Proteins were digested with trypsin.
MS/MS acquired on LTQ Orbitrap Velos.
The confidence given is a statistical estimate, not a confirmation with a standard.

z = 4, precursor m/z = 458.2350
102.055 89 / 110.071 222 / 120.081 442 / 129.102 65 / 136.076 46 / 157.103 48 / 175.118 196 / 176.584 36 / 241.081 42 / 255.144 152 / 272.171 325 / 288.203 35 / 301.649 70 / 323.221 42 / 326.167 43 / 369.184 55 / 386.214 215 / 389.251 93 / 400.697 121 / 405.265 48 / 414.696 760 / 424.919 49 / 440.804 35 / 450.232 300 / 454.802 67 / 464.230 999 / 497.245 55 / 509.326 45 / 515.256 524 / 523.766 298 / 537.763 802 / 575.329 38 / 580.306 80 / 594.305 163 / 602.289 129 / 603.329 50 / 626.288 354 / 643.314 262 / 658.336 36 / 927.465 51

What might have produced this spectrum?
HGNRHPEVFLQENPR (0.99)

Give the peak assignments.
175.12 is y_1; 272.17 is y_2; 386.21 is y_3; 515.26 is y_4; 643.31 is y_5; 602.29 is b_5; 301.65 is b_5^2; 414.70 is b_7^2; 464.23 is b_8^2; 537.76 is b_9^2; 594.31 is b_10^2; 658.34 is b_11^2; 255.14 is y_2-NH3; 369.18 is y_3-NH3; 497.25 is y_4-H2O; 626.29 is y_5-NH3; 102.06 is imm E; 110.07 is imm H; 120.08 is imm F

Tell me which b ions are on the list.
b5, b7, b8, b9, b10 and b11.

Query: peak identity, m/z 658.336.
m/z 658.336 is b_11^2: the first 11 residues (HGNRHPEVFLQ), charge 2+.

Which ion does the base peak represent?
That peak, m/z 464.230, is b_8^2: the first 8 residues (HGNRHPEV), charge 2+.